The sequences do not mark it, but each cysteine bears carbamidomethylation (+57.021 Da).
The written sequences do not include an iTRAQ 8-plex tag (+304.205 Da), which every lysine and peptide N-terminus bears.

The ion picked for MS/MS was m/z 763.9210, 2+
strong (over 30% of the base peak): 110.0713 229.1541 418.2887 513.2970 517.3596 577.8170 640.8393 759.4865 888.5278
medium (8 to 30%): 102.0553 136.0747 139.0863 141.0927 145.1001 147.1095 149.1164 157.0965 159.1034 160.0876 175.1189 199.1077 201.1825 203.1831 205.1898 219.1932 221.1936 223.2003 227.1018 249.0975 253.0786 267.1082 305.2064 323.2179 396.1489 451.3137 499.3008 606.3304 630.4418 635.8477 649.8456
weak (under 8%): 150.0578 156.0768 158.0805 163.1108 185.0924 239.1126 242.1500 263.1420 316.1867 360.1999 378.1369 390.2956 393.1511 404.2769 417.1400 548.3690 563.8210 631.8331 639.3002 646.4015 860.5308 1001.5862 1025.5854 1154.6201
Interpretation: LVLEEHEGSPL (99%)
Calculated monoisotopic mass: 1525.8295 Da | Backbone bonds with an ion: 9 of 10 | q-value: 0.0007
Assigned peaks: y_2 (229.1541), y_3 (316.1867), y_6 (639.3002), b_1 (418.2887), b_2 (517.3596), b_3 (630.4418), b_4 (759.4865), b_5 (888.5278), b_6 (1025.5854), b_6^2 (513.2970), b_7 (1154.6201), b_7^2 (577.8170), b_8^2 (606.3304), b_9^2 (649.8456), b_9-H2O^2 (640.8393), a_1 (390.2956), a_5 (860.5308), internal-SP-CO (157.0965), internal-SP (185.0924), internal-EH-CO (239.1126), internal-EH-H2O (249.0975), internal-EH (267.1082), internal-EEH-H2O (378.1369), internal-EEH (396.1489), imm. E (102.0553), imm. H (110.0713)

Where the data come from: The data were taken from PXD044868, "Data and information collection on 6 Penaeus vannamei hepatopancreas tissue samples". Sample species: Penaeus vannamei. The sample: material: hepatopancreas; treatment: white spot syndrome virus infection; time: 12 h post infection. For digestion, trypsin was used. MS instrument: Q Exactive HF.